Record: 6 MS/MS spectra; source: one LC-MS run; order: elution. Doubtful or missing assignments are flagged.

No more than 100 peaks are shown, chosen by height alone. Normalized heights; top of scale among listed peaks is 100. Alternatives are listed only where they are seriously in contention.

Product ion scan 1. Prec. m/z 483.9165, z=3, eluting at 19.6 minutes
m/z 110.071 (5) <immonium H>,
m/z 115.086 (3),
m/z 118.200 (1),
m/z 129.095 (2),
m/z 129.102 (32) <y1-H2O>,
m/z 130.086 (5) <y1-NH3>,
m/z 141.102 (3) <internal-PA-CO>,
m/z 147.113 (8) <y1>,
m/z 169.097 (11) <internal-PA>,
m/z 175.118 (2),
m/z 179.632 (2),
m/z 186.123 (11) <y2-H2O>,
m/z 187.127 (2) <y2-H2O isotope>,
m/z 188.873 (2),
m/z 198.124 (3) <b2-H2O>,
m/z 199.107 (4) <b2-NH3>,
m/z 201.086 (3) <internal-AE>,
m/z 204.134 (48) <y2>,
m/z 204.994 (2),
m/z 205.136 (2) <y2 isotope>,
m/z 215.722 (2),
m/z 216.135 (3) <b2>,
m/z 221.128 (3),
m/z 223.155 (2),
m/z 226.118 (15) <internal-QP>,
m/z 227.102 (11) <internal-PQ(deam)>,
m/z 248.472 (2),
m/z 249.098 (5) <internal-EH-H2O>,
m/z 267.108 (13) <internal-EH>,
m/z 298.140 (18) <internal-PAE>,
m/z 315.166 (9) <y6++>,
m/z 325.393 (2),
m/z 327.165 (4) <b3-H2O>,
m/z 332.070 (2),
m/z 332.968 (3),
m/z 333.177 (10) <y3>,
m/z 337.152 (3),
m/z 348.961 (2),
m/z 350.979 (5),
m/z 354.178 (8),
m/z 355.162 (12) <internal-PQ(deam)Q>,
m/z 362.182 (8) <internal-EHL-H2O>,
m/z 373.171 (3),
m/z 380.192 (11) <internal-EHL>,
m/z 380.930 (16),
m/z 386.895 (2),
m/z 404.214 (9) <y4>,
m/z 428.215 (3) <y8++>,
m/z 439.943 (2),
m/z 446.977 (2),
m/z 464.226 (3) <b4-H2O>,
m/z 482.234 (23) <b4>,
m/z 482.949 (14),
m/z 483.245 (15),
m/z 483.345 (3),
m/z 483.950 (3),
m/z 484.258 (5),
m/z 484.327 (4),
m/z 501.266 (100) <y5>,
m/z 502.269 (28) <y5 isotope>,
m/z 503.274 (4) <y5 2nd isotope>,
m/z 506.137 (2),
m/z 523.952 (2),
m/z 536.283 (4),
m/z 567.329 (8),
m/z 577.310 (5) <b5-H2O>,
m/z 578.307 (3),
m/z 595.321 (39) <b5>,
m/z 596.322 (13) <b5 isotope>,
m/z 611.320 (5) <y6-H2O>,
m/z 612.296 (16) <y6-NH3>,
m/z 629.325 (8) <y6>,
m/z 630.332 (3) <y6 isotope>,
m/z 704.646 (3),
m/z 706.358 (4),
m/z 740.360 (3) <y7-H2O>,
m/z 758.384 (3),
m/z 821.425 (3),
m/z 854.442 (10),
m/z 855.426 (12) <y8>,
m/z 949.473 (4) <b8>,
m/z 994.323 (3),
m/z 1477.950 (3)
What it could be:
  SKEHLPQ(deam)QPAEGK: 0.99
Chemical formula: C62H100N18O22

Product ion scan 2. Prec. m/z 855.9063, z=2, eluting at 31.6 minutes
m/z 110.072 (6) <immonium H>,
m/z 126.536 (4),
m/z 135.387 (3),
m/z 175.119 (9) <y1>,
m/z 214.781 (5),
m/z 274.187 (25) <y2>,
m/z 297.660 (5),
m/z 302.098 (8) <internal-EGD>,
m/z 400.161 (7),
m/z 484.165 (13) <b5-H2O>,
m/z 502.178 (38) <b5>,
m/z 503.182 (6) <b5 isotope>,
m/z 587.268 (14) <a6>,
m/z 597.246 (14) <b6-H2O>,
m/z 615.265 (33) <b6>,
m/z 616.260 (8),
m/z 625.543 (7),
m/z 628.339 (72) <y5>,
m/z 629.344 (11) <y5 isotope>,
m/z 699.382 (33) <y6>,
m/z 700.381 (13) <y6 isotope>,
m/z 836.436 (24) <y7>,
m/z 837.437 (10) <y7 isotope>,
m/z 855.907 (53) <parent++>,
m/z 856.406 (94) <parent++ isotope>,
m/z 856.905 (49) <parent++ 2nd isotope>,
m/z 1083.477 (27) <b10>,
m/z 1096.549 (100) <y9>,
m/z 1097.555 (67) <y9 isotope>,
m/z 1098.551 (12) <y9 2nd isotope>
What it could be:
  AEEGDIPYHAPQQ(deam)VR: 0.65
  AEEGDIPYHAPQ(deam)QVR: 0.30
Same sequence; the site is what is uncertain.

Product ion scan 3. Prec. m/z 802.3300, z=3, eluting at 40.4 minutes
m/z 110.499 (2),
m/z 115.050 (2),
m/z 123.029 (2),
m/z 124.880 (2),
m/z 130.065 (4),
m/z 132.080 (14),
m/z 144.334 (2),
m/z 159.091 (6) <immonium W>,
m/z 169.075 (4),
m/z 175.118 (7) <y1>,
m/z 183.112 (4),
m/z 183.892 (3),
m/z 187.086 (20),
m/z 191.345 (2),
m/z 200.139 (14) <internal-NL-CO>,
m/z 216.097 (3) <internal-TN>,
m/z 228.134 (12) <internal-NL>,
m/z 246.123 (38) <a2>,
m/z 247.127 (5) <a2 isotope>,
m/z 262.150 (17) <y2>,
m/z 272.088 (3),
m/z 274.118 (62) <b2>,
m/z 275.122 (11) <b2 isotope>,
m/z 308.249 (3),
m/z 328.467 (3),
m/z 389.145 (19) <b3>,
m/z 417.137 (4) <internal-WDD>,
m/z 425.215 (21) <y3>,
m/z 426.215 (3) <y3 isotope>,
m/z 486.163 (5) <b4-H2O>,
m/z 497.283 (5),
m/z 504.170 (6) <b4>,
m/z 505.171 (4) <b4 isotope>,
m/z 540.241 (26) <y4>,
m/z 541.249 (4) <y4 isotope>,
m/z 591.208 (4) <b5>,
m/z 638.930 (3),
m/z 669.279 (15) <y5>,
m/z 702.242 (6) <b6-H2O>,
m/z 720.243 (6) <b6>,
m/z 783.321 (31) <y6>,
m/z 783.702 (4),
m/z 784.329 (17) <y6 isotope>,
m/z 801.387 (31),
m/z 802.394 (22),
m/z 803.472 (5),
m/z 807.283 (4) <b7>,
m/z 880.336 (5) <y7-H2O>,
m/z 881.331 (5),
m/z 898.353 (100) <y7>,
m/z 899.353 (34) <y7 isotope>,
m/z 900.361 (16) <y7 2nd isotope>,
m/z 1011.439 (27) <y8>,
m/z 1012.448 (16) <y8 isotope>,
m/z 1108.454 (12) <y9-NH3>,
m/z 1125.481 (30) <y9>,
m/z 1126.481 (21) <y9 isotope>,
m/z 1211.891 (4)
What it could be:
  SWDDSESSGTNLNIDNEDYSR via the M+1 peak: 0.90
Chemical formula: C97H142N28O44

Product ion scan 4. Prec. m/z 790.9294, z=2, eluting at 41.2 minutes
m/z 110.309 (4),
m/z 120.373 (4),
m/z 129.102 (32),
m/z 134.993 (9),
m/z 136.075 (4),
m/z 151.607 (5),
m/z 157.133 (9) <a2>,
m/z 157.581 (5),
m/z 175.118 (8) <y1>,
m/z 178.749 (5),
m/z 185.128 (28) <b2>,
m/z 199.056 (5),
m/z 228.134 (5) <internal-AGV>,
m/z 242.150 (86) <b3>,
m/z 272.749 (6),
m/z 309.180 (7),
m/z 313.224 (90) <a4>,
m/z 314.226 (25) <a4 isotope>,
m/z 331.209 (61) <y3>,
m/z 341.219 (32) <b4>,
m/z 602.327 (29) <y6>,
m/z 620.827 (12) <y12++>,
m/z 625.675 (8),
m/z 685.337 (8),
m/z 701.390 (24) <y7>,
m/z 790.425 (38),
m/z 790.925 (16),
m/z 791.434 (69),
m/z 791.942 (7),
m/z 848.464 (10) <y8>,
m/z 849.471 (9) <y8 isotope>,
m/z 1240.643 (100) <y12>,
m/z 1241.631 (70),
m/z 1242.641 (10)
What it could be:
  LAGVPASHFVGVDGVR: 0.99
Chemical formula: C71H113N21O20

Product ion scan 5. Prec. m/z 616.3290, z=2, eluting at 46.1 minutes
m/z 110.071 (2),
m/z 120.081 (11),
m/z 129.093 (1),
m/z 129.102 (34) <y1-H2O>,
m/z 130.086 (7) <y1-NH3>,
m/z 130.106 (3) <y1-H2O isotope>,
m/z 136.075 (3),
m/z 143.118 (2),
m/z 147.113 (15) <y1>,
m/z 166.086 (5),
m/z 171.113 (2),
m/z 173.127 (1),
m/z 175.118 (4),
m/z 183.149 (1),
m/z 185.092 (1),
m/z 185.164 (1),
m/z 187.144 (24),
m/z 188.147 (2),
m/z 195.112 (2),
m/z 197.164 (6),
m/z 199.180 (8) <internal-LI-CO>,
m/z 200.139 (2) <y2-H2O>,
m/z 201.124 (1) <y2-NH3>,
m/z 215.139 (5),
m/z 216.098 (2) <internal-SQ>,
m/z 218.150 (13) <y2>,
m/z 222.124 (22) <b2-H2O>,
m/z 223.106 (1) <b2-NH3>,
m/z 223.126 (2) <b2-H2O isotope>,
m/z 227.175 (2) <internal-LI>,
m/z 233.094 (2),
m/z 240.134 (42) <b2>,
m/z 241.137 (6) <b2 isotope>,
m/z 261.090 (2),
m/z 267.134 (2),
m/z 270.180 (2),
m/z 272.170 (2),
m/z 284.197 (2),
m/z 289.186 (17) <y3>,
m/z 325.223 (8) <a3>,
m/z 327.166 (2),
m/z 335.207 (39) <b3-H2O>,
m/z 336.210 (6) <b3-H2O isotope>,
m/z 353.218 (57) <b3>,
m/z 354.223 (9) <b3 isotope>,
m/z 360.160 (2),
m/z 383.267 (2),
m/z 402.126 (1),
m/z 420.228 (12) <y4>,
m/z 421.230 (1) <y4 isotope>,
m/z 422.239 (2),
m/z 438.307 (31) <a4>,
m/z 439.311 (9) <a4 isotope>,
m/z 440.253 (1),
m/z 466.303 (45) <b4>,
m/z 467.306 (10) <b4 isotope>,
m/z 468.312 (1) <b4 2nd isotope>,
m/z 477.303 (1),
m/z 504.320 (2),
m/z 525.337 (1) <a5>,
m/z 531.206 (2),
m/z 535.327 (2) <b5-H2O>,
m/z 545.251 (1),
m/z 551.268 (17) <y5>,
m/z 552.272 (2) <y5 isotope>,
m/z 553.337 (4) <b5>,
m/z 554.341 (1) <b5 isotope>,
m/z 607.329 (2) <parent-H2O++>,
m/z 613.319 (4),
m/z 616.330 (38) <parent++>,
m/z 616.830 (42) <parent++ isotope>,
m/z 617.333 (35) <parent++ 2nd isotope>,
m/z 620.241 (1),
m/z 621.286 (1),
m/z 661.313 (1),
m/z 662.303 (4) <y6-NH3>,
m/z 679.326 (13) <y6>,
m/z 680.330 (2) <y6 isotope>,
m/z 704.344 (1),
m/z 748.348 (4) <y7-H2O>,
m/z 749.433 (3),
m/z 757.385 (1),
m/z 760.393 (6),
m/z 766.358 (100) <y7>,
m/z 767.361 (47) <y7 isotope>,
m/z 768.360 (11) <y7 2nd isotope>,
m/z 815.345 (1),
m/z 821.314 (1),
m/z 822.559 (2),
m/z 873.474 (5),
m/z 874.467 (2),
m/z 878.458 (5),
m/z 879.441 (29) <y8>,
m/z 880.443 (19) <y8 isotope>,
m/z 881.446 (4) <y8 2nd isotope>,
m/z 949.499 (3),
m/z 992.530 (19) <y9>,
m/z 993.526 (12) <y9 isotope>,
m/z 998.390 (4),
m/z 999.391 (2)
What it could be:
  (pyro)-QKLISQMMAAK: 0.99
Chemical formula: C53H94N14O15S2

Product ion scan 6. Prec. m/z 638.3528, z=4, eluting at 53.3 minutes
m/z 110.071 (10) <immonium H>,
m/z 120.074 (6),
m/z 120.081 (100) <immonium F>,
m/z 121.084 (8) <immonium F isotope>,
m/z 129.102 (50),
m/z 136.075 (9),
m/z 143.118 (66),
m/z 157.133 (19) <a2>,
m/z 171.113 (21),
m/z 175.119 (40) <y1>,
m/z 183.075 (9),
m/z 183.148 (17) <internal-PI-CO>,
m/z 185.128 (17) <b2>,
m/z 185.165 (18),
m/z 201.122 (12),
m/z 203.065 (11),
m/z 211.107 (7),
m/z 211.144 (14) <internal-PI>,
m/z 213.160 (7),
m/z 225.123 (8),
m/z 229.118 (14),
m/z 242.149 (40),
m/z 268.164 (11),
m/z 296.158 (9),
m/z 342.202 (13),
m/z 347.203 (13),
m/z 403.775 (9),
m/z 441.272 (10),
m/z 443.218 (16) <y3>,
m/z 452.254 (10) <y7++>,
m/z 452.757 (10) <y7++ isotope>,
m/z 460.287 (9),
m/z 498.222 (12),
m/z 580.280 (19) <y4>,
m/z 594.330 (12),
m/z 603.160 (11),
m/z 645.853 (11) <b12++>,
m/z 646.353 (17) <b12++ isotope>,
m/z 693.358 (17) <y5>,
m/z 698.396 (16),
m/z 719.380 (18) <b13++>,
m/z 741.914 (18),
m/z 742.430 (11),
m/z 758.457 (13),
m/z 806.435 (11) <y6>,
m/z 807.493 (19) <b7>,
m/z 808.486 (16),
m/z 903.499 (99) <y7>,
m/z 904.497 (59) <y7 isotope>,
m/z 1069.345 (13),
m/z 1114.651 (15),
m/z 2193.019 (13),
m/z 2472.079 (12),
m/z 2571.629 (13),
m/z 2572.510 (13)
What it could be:
  LAIKPFHPSANNFPIPLLHMHR: 0.90
Chemical formula: C120H184N34O26S

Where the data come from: Organism: Homo sapiens. Protein digestion was performed with trypsin. The fragmentation method was HCD.